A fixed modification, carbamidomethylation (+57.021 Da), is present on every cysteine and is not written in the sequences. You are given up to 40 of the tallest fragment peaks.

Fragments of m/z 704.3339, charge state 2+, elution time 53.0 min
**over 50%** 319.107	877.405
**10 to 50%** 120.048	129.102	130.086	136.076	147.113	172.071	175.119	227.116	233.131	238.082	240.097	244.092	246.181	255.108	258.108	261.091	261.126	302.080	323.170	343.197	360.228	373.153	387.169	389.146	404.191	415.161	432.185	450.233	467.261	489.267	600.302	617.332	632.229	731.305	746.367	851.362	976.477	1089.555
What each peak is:
319.107  b3+
877.405  y7+
172.071  b2+
976.477  y8+
302.080  b3-NH3+
360.228  y3+
147.113  y1+
233.131  M[+15.9949]L-CO internal
746.367  y6+
129.102  y1-H2O+
489.267  y4+
617.332  y5+
261.126  M[+15.9949]L internal
130.086  y1-NH3+
255.108  b3-CH4SO+
415.161  b4-NH3+
258.108  EQ internal
240.097  EQ-H2O internal
432.185  b4+
1089.555  y9+
389.146  MEQ internal
246.181  y2+
244.092  EN internal
261.091  ME internal
600.302  y5-NH3+
343.197  y3-NH3+
467.261  b5-CH4SO+
Assignment: GNM[+15.9949]LVMEQENVK - confident, 99%
Modified residues: oxidation on M3; Backbone bonds with an ion: 10 of 11; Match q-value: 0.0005

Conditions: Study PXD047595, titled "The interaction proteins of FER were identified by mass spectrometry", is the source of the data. The biological material was derived from Arabidopsis thaliana. The digestion used trypsin. Data were collected with HCD fragmentation on Q Exactive Plus.